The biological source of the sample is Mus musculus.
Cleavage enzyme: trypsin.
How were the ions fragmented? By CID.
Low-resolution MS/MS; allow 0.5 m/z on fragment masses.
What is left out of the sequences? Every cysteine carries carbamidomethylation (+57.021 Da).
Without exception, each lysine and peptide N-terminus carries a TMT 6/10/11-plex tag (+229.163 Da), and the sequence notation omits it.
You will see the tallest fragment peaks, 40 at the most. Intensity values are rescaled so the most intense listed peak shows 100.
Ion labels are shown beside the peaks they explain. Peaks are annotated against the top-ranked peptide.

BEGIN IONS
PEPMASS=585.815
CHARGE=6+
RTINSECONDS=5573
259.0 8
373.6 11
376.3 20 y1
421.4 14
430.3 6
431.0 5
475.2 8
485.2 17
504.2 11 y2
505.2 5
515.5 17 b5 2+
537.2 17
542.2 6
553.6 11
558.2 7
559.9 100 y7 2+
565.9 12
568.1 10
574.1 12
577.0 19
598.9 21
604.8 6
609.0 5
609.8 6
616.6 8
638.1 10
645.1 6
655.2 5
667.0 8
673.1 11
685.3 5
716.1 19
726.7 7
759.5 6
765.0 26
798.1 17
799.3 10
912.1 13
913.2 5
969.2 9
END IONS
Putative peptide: KNTLNPYYNESFSFEVPFEQIQK (confidence 90%)
Elemental formula: C155[13C]12H248N33[15N]3O46
Monoisotopic mass: 3508.8487 Da
Backbone bonds with an ion: 4 of 22
Protein match: Synaptotagmin-1 (Syt1, P46096)
Precursor neutral mass: 3508.846 Da